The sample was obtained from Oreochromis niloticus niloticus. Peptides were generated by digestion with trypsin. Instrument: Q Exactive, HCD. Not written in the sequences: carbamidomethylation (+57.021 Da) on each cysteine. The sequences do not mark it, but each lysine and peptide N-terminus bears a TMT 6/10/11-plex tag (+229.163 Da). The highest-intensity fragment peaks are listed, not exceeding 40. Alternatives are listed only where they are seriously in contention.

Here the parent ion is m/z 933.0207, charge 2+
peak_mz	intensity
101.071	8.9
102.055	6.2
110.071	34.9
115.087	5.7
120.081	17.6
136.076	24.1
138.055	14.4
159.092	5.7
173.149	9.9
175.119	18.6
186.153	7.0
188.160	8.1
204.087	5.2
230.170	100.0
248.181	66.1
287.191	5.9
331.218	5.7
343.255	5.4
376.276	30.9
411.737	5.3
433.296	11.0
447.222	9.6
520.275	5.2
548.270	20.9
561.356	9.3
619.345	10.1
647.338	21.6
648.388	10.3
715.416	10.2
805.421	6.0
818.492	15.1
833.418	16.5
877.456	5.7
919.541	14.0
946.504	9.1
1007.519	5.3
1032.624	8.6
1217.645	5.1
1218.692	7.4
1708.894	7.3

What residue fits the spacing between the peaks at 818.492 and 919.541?
The separation is 101.049, consistent with threonine (T) at residue mass 101.048.

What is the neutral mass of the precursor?
That works out to 1864.027 Da: (m/z − 1.00728) × 2.

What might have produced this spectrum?
GCTVWLTGLSGAGK
P(correct): 0.99

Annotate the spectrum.
159.092,immonium W
230.170,tag ion
287.191,b1
376.276,y1
433.296,y2
447.222,b2
520.275,a3
548.270,b3
561.356,y4
619.345,a4
647.338,b4
648.388,y5
805.421,a5
818.492,y7
833.418,b5
919.541,y8
946.504,b6
1032.624,y9
1217.645,b9

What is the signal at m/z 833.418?
It is b5 at m/z 833.418: the first 5 residues (GCTVW), charge 1+.